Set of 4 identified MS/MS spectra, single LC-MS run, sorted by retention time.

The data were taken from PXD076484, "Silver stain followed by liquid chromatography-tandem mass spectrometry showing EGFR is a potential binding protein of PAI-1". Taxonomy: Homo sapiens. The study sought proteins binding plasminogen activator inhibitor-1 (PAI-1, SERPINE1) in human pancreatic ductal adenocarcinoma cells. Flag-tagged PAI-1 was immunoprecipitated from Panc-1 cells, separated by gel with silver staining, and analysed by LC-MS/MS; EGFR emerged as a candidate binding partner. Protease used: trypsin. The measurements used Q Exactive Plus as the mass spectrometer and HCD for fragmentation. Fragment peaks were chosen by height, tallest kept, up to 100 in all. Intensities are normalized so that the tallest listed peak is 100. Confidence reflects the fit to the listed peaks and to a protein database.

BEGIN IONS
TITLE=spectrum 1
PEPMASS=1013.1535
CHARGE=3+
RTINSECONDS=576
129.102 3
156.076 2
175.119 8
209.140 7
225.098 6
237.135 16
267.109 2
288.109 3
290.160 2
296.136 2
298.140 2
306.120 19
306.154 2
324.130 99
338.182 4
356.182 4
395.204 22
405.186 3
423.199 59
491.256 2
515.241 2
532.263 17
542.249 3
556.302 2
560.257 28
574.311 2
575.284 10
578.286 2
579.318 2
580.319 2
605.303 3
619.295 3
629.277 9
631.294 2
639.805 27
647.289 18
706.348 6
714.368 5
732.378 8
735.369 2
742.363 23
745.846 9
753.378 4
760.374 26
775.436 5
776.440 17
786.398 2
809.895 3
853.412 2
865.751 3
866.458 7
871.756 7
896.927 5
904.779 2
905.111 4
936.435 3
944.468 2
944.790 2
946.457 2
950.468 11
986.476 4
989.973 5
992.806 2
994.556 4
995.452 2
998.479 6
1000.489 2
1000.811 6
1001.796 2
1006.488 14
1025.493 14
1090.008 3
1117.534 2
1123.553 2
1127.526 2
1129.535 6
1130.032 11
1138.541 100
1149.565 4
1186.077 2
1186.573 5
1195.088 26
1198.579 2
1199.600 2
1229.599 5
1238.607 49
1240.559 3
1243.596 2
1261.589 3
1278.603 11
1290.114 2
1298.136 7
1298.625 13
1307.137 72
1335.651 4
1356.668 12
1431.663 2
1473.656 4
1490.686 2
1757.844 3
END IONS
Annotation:
m/z 175.119: y1
m/z 209.140: int. HV-CO
m/z 225.098: int. HS
m/z 237.135: int. HV
m/z 267.109: int. EH
m/z 296.136: a3
m/z 298.140: int. PEA
m/z 306.120: b3-H2O
m/z 324.130: b3
m/z 338.182: int. HSL
m/z 395.204: a4
m/z 405.186: b4-H2O
m/z 423.199: b4
m/z 491.256: y4
m/z 532.263: a5
m/z 542.249: b5-H2O
m/z 560.257: b5
m/z 575.284: y10++
m/z 578.286: y5
m/z 619.295: a6
m/z 629.277: b6-H2O
m/z 631.294: y11-NH3++
m/z 639.805: y11++
m/z 647.289: b6
m/z 706.348: y6
m/z 732.378: a7
m/z 742.363: b7-H2O
m/z 745.846: y13++
m/z 760.374: b7
m/z 809.895: y14++
m/z 853.412: y15++
m/z 896.927: y16++
m/z 904.779: y25+++
m/z 905.111: y25+++ 13C
m/z 936.435: y8
m/z 946.457: y17++
m/z 950.468: y26+++
m/z 986.476: b9
m/z 989.973: y18++
m/z 1006.488: p-H2O+++
m/z 1025.493: y19++
m/z 1090.008: y20++
m/z 1129.535: y21-H2O++
m/z 1130.032: y21-NH3++
m/z 1138.541: y21++
m/z 1149.565: y10
m/z 1186.077: y22-H2O++
m/z 1186.573: y22-NH3++
m/z 1195.088: y22++
m/z 1238.607: y23++
m/z 1243.596: b12
m/z 1261.589: y11-NH3
m/z 1278.603: y11
m/z 1298.136: y24-H2O++
m/z 1298.625: y24-NH3++
m/z 1307.137: y24++
m/z 1356.668: y25++
m/z 1473.656: y13-NH3
m/z 1490.686: y13
m/z 1757.844: b17
ID: GEHVHSLPEASVSSKPDEGRTEQSSQTR with an M+2 precursor
Posterior probability: 99%
Mods: none | Monoisotopic mass: 3034.4340 Da | Intensity explained: 86%

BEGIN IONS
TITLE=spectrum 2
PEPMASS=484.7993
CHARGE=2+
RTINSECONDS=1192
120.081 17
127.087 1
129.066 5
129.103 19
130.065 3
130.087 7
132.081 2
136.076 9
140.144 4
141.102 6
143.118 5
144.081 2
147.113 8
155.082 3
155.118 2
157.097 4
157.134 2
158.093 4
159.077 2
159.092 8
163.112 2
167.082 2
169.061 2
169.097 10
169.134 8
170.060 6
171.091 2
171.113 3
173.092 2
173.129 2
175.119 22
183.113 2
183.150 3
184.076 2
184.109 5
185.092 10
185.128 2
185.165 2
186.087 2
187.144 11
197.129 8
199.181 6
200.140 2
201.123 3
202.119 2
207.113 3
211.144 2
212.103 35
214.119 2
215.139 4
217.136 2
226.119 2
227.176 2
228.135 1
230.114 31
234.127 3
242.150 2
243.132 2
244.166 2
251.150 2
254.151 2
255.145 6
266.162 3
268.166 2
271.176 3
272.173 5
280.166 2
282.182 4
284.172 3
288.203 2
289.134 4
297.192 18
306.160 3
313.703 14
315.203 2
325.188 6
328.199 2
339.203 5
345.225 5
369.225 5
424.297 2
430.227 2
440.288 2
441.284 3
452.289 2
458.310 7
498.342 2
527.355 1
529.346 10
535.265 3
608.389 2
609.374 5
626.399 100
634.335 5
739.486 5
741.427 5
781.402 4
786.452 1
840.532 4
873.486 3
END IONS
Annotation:
m/z 129.066: b2
m/z 141.102: int. PA-CO
m/z 143.118: int. LG-CO
m/z 155.082: int. AT-H2O
m/z 157.134: int. AL-CO
m/z 158.093: y1-NH3
m/z 169.097: int. PA
m/z 171.113: int. LG
m/z 173.092: int. AT
m/z 175.119: y1
m/z 183.150: int. LP-CO
m/z 185.128: int. AL
m/z 187.144: int. TL-CO
m/z 197.129: int. TL-H2O
m/z 202.119: a3
m/z 211.144: int. LP
m/z 212.103: b3-H2O
m/z 215.139: int. TL
m/z 230.114: b3
m/z 242.150: int. ALG
m/z 271.176: y2-NH3
m/z 282.182: int. LPA
m/z 288.203: y2
m/z 313.703: y6++
m/z 325.188: b4-H2O
m/z 328.199: y3-NH3
m/z 339.203: int. PALG
m/z 345.225: y3
m/z 441.284: y4-NH3
m/z 452.289: int. PALGL
m/z 458.310: y4
m/z 529.346: y5
m/z 609.374: y6-NH3
m/z 626.399: y6
m/z 739.486: y7
m/z 840.532: y8
ID: GATLPALGLR
Posterior probability: 99%
Mods: none | Monoisotopic mass: 967.5815 Da | Intensity explained: 57% | Cleavage: one end was not made by the enzyme

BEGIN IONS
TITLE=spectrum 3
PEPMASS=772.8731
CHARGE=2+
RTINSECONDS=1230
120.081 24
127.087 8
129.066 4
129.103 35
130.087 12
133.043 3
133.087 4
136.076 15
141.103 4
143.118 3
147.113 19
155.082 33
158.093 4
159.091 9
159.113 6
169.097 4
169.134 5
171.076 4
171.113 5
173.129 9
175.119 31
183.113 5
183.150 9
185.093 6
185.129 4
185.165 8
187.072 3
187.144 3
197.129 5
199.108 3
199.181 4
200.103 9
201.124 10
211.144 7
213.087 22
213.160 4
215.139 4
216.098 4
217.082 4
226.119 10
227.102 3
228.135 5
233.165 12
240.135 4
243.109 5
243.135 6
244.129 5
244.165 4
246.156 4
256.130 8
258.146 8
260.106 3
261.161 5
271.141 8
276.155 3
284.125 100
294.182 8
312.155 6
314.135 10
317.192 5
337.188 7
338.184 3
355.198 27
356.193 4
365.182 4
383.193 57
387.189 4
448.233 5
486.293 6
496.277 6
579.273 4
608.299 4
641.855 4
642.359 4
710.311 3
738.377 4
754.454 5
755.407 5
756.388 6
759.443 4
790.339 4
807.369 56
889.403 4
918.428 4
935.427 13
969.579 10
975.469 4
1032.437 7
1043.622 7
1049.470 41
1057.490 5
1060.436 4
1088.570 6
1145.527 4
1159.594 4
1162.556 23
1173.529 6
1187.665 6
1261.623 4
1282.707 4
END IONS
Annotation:
m/z 127.087: a2
m/z 155.082: b2
m/z 158.093: y1-NH3
m/z 175.119: y1
m/z 185.165: int. VI-CO
m/z 187.072: int. GE
m/z 213.160: int. VI
m/z 226.119: int. QP
m/z 228.135: int. IN
m/z 243.109: int. NQ
m/z 246.156: y2
m/z 256.130: a3
m/z 284.125: b3
m/z 317.192: y3
m/z 355.198: a4
m/z 356.193: int. INQ
m/z 365.182: b4-H2O
m/z 383.193: b4
m/z 448.233: y4
m/z 496.277: b5
m/z 579.273: y5
m/z 710.311: y6
m/z 738.377: b7
m/z 790.339: y7-NH3
m/z 807.369: y7
m/z 935.427: y8
m/z 1032.437: y9-NH3
m/z 1049.470: y9
m/z 1145.527: y10-NH3
m/z 1162.556: y10
m/z 1261.623: y11
ID: (+26)-AGEVINQPMMMAAR
Posterior probability: 85%
Mods: an acetaldehyde adduct on the N-terminus | Monoisotopic mass: 1543.7309 Da | Intensity explained: 52%

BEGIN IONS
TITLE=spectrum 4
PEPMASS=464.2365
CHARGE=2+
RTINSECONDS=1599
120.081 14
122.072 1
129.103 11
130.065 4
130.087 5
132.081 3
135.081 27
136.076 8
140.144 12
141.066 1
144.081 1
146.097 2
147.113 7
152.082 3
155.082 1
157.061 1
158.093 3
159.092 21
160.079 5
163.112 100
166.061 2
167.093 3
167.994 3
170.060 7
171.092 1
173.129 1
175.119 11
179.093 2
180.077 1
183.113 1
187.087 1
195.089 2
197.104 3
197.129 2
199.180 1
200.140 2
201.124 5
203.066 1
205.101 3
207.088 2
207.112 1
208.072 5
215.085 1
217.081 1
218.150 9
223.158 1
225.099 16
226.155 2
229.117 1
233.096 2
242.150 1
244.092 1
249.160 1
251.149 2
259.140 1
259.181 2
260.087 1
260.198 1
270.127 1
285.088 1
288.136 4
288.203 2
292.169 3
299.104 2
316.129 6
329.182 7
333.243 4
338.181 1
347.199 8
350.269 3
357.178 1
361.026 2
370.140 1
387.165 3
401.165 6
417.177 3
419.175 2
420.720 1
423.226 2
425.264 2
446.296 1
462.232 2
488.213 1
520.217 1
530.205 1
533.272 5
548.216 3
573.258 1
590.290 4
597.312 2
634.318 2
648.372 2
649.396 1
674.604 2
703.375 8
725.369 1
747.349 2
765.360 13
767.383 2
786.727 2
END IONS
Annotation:
m/z 158.093: y1-NH3
m/z 175.119: y1
m/z 197.104: a2
m/z 207.088: b2-H2O
m/z 225.099: b2
m/z 259.140: y2-NH3
m/z 338.181: b3
m/z 420.720: y7++
m/z 462.232: y4
m/z 573.258: y5-NH3
m/z 590.290: y5
m/z 703.375: y6
ID: SHLQDATR
Posterior probability: 90%
Mods: none | Monoisotopic mass: 926.4570 Da | Intensity explained: 12% | Cleavage: one end was not made by the enzyme